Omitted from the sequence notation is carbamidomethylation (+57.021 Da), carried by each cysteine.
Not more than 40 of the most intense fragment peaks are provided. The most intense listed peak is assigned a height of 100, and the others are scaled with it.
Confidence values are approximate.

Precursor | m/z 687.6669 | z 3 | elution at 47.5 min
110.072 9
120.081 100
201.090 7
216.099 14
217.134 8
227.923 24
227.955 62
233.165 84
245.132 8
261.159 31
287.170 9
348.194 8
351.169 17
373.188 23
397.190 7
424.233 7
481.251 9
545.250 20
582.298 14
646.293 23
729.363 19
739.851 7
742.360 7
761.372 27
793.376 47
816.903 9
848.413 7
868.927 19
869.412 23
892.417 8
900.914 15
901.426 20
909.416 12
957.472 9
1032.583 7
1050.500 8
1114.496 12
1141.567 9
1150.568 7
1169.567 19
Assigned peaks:
351.17: y3
545.25: y5
646.29: y6
793.38: y7
397.19: y7++
892.42: y8
1114.50: y10
900.91: y16++
957.47: y17++
261.16: b2
348.19: b3
1169.57: b10
287.17: y3-CH4SO
424.23: y4-CH4SO
481.25: y5-CH4SO
582.30: y6-CH4SO
1050.50: y10-CH4SO
848.41: y15-H2O++
868.93: y16-CH4SO++
233.17: a2
1141.57: a10
216.10: int(SQ)
373.19: int(QPF)
110.07: Imm-H
120.08: Imm-F
Assignment: FLSQPFQVAEVFTGHM(ox)GK + a sodium ion in place of a proton (+21.982 Da) (site open) - 90%
Measured neutral mass: 2059.979 Da

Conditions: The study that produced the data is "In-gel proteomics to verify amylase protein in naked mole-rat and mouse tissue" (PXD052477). Organisms in this study: Mus musculus and Heterocephalus glaber. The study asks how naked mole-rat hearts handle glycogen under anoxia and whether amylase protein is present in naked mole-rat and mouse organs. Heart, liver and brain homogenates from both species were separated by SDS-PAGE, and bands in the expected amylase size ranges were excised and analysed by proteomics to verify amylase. Experimental condition: extract: in-gel tryptic digest. The enzyme used for digestion was trypsin. Acquisition: HCD on Orbitrap Exploris 480.